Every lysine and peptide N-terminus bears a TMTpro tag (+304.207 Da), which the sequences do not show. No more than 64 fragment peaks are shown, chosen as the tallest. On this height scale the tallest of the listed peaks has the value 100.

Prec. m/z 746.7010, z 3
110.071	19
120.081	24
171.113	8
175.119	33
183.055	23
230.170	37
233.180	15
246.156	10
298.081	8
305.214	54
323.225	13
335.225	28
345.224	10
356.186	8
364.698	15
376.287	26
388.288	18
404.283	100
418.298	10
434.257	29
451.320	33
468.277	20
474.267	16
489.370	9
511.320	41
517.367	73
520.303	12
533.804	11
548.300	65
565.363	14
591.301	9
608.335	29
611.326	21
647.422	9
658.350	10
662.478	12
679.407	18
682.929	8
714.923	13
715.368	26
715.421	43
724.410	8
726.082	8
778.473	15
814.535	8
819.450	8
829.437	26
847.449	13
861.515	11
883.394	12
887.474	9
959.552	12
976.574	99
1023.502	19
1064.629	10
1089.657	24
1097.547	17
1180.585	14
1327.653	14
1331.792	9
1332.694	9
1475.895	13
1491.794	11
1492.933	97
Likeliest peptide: ENPTTFM(ox)GH(ox)YLHEVAR
Estimated probability: 75%
Close rivals: none
Peak identities:
- b2, 548.300
- whole tag, 305.214
- y1, 175.119
- b1, 434.257
- b5-H2O, 829.437
- F immonium, 120.081
- y5, 611.326
- H immonium, 110.071
- y8-NH3, 1023.502
- y9, 1097.547
- y4, 474.267
- y11-CH4SO, 1327.653
- y10-CH4SO, 1180.585
- b5, 847.449
- a2, 520.303
- y3, 345.224
- y2, 246.156
- y7, 887.474
- a5, 819.450
- y6, 724.410

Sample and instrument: The sample was prepared from Mus musculus. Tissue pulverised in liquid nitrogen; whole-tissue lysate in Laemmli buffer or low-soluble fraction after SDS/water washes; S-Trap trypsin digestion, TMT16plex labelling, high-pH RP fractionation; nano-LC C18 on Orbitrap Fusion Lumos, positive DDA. The sample: strain: C57BL/6J; genotype: wild type; mixed in run: ages 6, 15, 24 and 30 months. The peptides result from digestion with trypsin. Instrument = Orbitrap Fusion Lumos.